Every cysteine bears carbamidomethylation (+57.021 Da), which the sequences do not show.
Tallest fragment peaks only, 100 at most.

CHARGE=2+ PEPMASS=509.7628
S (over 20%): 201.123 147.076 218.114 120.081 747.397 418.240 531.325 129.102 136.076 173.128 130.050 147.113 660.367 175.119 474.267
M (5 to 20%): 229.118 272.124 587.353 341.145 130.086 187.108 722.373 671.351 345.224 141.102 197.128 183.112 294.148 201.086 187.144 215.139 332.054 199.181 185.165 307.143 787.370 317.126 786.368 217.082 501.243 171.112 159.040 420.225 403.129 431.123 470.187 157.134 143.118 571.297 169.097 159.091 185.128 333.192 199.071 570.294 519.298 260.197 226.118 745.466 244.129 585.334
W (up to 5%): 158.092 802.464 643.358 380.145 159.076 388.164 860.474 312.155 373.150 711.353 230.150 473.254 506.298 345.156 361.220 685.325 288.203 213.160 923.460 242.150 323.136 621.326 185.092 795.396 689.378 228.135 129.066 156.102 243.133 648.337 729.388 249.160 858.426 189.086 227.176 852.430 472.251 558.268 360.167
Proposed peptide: (carb)-DLSELGSVR
ID confidence: probable, 85%
Elemental formula: C41H71N13O17
Theoretical neutral mass: 1017.5091 Da
Bonds covered: 7 of 8
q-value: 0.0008
Species: Homo sapiens
Explained peaks: 158.092: y1-NH3, 159.040: b1, 175.119: y1, 244.129: a2, 272.124: b2, 341.145: b3-H2O, 361.220: y3, 418.240: y4, 470.187: b4-H2O, 501.243: p-NH3 2+, 531.325: y5, 660.367: y6, 729.388: y7-H2O, 747.397: y7

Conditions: Sample: Homo sapiens. Sample details: strain: SUM159; material: cancer cells; resistance: MZ1-resistant; extract: total proteome. The protease used was trypsin. Fragmentation method: HCD.